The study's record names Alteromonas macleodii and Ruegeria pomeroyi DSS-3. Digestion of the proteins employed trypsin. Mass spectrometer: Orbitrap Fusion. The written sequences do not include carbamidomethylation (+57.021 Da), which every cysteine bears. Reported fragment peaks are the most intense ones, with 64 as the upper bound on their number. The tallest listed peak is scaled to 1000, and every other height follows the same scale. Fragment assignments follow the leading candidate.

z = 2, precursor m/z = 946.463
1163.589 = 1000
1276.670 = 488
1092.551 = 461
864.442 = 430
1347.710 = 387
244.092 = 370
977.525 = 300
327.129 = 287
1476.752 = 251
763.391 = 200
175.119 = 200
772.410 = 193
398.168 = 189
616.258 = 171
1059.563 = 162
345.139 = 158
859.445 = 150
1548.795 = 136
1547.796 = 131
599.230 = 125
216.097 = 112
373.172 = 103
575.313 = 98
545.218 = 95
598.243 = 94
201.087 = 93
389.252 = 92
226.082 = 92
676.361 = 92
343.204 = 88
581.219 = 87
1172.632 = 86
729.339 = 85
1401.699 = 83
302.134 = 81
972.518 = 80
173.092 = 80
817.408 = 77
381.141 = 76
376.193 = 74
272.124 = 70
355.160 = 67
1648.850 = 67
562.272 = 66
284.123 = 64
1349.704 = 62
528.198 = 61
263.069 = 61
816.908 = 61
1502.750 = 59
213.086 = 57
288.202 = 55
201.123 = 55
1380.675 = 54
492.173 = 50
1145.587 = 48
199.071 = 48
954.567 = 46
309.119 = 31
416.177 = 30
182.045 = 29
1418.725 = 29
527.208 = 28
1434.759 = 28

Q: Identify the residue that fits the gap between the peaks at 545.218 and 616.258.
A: The interval measures 71.040 and matches alanine (A), residue mass 71.037.

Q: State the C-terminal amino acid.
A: Arginine, symbol R.

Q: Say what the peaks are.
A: 175.12 y1 +R | 288.20 y2 +L | 389.25 y3 +T | 575.31 y5 +GE | 676.36 y6 +T | 763.39 y7 +S | 864.44 y8 +T | 977.53 y9 +I | 1092.55 y10 +D | 1163.59 y11 +A | 1276.67 y12 +I | 1347.71 y13 +A | 1476.75 y14 +E | 1547.80 y15 +A | 1648.85 y16 +T | 244.09 b2 +NE | 345.14 b3 +T | 416.18 b4 +A | 545.22 b5 +E | 616.26 b6 +A | 729.34 b7 +I | 1145.59 y11-H2O | 226.08 b2-H2O | 327.13 b3-H2O | 398.17 b4-H2O | 527.21 b5-H2O | 528.20 b5-NH3 | 598.24 b6-H2O | 599.23 b6-NH3 | 216.10 a2 | 173.09 int. TA | 201.09 int. AE | 272.12 int. AEA | 284.12 int. ETA-H2O | 302.13 int. ETA | 373.17 int. TAEA | 1548.80 y15 13C

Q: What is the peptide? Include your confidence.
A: NETAEAIADITSTGETLR (99%)